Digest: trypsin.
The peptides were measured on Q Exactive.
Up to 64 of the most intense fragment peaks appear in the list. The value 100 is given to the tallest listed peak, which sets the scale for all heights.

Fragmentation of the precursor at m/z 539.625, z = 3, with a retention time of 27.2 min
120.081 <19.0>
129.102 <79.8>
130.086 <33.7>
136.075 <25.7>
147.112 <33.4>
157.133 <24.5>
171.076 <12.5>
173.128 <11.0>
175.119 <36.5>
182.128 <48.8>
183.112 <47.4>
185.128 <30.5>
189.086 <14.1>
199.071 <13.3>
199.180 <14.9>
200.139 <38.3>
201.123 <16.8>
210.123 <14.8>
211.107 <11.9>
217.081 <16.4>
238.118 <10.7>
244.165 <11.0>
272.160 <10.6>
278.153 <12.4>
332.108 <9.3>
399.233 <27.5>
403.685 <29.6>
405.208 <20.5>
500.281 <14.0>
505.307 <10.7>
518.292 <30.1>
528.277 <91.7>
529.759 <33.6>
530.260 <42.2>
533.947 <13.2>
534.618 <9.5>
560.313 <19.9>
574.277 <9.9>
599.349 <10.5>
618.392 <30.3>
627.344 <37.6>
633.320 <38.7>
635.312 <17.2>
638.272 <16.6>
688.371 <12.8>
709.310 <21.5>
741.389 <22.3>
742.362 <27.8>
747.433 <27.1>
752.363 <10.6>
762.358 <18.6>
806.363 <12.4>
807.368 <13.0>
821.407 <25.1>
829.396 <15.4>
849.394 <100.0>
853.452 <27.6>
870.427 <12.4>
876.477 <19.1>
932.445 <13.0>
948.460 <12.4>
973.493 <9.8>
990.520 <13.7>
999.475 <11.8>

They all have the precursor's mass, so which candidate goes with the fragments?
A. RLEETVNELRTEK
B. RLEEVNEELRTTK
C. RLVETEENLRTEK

(B)

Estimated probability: 99%
Ion assignments: 528.277: b(4), 129.102: y(1)-H2O, 627.344: b(5), 130.086: y(1)-NH3, 147.112: y(1), 618.392: y(5), 399.233: b(3), 747.433: y(6), 741.389: b(6), 876.477: y(7), 500.281: a(4), 990.520: y(8), 533.947: precursor-NH3 3+, 870.427: b(7), 999.475: b(8), 505.307: y(4), 599.349: a(5), 973.493: y(8)-NH3
Likely also present: QVSEDLTER, 2+, precursor 538.76. Ions: 175.119: y(1), 405.208: y(3), 518.292: y(4), 633.320: y(5), 762.358: y(6), 849.394: y(7), 948.460: y(8)